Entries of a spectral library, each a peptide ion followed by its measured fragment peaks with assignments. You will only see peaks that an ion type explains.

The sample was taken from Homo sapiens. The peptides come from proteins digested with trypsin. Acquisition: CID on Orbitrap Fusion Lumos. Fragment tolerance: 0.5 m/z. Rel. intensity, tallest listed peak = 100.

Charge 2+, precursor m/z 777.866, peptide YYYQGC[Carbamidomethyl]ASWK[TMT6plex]
299.16 12 a2+
376.23 62 y1+
490.12 16 b3+
533.39 8 y7++
562.43 51 y2+
614.91 100 y8++
618.14 10 b4+
649.42 51 y3+
650.32 8 y3+ 13C
675.24 9 b5+
696.35 9 y9++
720.44 33 y4+
835.26 9 b6+
880.47 17 y5+
937.52 64 y6+
938.41 22 y6+ 13C
993.49 14 b8+
1065.58 25 y7+
1161.41 12 b9-H2O+
1179.49 33 b9+
Est. probability: 99%

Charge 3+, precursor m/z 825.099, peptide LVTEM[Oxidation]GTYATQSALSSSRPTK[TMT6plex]
496.27 9 y7++
574.27 5 y3+
631.93 10 y10++
677.97 23 y17+++
695.87 13 y11++
746.63 48 y12++
754.66 100 y19+++
782.13 93 y13++
914.35 17 y15++
942.81 73 y16++
950.52 12 b18++
1016.31 50 y17++
1080.86 25 y18++
1131.54 45 y19++
Est. probability: 99%

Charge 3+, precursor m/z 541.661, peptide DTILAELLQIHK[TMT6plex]
217.08 4 b2+
257.22 4 y2++
312.07 16 b3-H2O+
313.35 10 b6-H2O++
330.17 10 b3+
376.15 3 y1+
377.88 80 y4++
434.41 33 y5++
443.26 17 b4+
444.21 5 b4+ 13C
469.91 21 y10+++
491.06 13 y6++
514.24 8 b5+
515.32 4 b5+ 13C
555.25 17 y7++
591.10 82 y8++
643.24 4 b6+
647.76 100 y9++
703.89 13 y10++
756.40 6 b7+
851.47 4 b8-H2O+
869.47 15 b8+
Est. probability: 99%

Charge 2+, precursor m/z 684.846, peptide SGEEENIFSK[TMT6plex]
376.26 16 y1+
385.10 2 b4-H2O+
403.16 2 b4+
463.28 40 y2+
464.22 3 y2+ 13C
514.15 2 b5-H2O+
532.10 4 b5+
548.24 4 y7++
610.37 100 y3+
611.42 20 y3+ 13C
629.18 6 b6-NH3+
630.23 2 b6-NH3+ 13C
646.25 5 b6+
676.07 22 parent-H2O++
723.43 12 y4+
724.35 7 y4+ 13C
742.31 28 b7-NH3+
743.26 7 b7-NH3+ 13C
759.26 35 b7+
760.24 8 b7+ 13C
837.44 12 y5+
838.31 3 y5+ 13C
888.36 4 b8-H2O+
889.31 7 b8-NH3+
906.38 13 b8+
907.37 3 b8+ 13C
966.50 5 y6+
976.32 3 b9-NH3+
993.39 7 b9+
Est. probability: 99%